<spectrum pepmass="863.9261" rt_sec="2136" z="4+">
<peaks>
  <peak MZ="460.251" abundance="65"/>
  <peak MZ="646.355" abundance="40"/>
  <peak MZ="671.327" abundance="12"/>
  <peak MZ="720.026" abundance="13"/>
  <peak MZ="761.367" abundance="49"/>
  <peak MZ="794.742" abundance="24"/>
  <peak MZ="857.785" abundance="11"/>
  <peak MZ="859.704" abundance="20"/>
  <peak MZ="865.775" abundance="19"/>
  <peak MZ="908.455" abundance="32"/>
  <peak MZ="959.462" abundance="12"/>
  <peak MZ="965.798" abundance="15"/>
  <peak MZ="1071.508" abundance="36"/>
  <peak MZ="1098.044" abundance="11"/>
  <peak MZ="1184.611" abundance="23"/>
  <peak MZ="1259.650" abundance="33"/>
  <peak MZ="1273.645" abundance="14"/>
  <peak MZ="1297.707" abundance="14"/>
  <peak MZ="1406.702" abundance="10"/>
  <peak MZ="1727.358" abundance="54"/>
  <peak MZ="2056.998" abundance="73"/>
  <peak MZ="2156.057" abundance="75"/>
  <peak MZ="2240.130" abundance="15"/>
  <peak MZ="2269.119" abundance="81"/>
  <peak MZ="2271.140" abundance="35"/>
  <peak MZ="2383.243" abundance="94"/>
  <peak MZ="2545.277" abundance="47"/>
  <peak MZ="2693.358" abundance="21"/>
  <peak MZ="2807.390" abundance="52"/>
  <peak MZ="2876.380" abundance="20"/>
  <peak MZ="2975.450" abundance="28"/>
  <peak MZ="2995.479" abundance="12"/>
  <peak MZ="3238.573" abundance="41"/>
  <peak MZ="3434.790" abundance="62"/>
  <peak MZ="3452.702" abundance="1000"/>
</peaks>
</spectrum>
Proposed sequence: LTSLSDRYVSHFETEGPHVLLYFDSVPTSR - probable, 90%
Monoisotopic mass: 3451.7048 Da
Precursor mass error: -8.5 ppm
Explained intensity: 80%
Order not fixed by the main ion series: L1-T2, S3-H11, E13-H18, S25-V26, P27-R30
Ion assignments: y4 (460.25), y6 (646.36), y7 (761.37), b21 3+ (794.74), y8 (908.46), y9 (1071.51), y10 (1184.61), b11 (1259.65), b12 (1406.70), b18 (2057.00), b19 (2156.06), b20 (2269.12), b22 (2545.28), b24 (2807.39), b25-H2O (2876.38), b26-H2O (2975.45), y28 (3238.57), parent (3452.70)

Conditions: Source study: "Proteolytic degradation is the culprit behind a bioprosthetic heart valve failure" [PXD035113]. Source species: Homo sapiens. Proteins were cut into peptides with trypsin. The instrument used was maXis.